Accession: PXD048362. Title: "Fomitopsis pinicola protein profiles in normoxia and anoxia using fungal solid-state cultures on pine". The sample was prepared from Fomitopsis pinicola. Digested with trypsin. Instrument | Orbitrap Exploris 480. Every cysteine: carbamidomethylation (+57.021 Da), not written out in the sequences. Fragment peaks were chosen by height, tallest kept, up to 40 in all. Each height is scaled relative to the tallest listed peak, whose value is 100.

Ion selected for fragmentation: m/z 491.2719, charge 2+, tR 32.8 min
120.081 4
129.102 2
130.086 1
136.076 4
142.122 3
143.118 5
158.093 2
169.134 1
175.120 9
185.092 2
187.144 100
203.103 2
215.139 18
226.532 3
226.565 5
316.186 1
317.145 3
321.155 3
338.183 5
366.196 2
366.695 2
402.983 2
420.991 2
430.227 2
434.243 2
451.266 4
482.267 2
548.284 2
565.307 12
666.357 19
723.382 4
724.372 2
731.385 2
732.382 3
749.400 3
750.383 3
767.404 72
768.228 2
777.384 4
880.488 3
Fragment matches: 187.14 a2+ | 767.40 y6+ | 666.36 y5+ | 215.14 b2+ | 565.31 y4+ | 175.12 y1+ | 338.18 y2+ | 451.27 y3+ | 136.08 Imm-Y | 880.49 y7+ | 317.15 int TTN | 321.16 y2-NH3+ | 750.38 y6-NH3+ | 749.40 y6-H2O+ | 185.09 int TT-H2O | 430.23 int LTTN | 203.10 int TT | 548.28 y4-NH3+ | 158.09 y1-NH3+ | 434.24 y3-NH3+ | 482.27 precursor-H2O++ | 316.19 b3+
Top candidate: TLTTNLYR
Match confidence: 0.99
PTMs: none
Calculated monoisotopic mass: 980.5291 Da
Error: +0.2 ppm
Cleavages seen: 7 of 7
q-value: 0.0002
From protein: Uncharacterized protein (FOMPIDRAFT_40340, S8FMG0)
Location: 2-9
Residues the ladder does not order: none